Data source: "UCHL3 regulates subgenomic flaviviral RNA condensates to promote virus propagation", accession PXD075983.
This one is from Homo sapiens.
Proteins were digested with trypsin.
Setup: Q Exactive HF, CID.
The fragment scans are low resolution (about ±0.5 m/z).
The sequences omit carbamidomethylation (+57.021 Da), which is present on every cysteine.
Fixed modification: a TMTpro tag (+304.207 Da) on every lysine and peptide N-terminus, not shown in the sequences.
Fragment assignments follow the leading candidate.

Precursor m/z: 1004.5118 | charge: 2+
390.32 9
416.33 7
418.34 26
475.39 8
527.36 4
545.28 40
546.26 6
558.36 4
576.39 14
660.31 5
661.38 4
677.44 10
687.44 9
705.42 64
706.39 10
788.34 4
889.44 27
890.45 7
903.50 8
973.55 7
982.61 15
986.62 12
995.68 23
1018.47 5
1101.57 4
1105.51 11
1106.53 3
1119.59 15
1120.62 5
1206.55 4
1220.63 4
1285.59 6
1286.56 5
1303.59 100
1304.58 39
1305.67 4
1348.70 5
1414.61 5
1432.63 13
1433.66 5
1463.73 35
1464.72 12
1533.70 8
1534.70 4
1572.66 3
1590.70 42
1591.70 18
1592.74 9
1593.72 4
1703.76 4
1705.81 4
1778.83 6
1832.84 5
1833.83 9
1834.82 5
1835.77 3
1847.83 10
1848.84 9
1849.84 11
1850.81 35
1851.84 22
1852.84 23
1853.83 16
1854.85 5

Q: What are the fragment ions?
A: 1303.59 y11, 705.42 b4, 1590.70 y14, 545.28 y4, 1304.58 y11 isotope, 1463.73 b11, 889.44 y7, 418.34 b1, 995.68 precursor-H2O^2, 1591.70 y14 isotope, 1119.59 b8, 576.39 b3, 1432.63 y12, 1464.72 b11 isotope, 1105.51 y9, 677.44 a4, 706.39 b4 isotope, 390.32 a1, 1833.83 b14, 687.44 b4-H2O, 1533.70 y13, 475.39 b2, 903.50 b6, 890.45 y7 isotope, 973.55 b7-NH3, 416.33 y3, 546.26 y4 isotope, 1285.59 y11-H2O, 1348.70 b10, 660.31 y5, 1834.82 b14 isotope, 1120.62 b8 isotope, 1018.47 y8, 1433.66 y12 isotope, 1414.61 y12-H2O, 1220.63 b9, 1705.81 b13, 788.34 y6, 1101.57 b8-H2O, 1206.55 y10, 527.36 y4-H2O, 1534.70 y13 isotope, 558.36 b3-H2O, 1572.66 y14-H2O, 1106.53 y9 isotope

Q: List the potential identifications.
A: LGTEPTSETQDELQR
Est. probability: 99%